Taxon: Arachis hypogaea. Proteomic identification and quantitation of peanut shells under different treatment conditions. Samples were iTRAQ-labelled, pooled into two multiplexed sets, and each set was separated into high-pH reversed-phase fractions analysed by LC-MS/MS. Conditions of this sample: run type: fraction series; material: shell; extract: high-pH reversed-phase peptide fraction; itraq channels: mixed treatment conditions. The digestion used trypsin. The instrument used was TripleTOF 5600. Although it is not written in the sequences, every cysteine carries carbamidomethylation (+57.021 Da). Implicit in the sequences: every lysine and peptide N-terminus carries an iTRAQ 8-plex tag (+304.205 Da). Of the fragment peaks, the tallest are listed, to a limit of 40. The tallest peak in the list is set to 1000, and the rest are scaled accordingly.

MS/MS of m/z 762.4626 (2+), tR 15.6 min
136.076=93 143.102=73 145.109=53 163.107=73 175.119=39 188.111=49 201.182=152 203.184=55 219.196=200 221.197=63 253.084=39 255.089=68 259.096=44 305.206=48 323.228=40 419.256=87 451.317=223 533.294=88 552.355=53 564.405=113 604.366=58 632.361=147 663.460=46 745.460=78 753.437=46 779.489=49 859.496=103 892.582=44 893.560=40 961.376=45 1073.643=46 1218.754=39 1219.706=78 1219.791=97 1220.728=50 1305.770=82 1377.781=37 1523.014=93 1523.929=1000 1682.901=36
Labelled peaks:
| m/z | ion |
|---|---|
| 451.317 | y1 +K |
| 552.355 | y2 +T |
| 779.489 | y4 +NL |
| 892.582 | y5 +L |
| 419.256 | b1 +N |
| 533.294 | b2 +N |
| 632.361 | b3 +V |
| 745.460 | b4 +L |
| 859.496 | b5 +N |
| 1073.643 | b7 +LT |
| 604.366 | a3 |
| 1523.929 | precursor |
Shortlist:
- NNVLNLTK (confidence 99%)
Modifications: only the fixed ones; Precursor mass error: -12.2 ppm; Intensity explained: 51%; Bond coverage: 7 of 7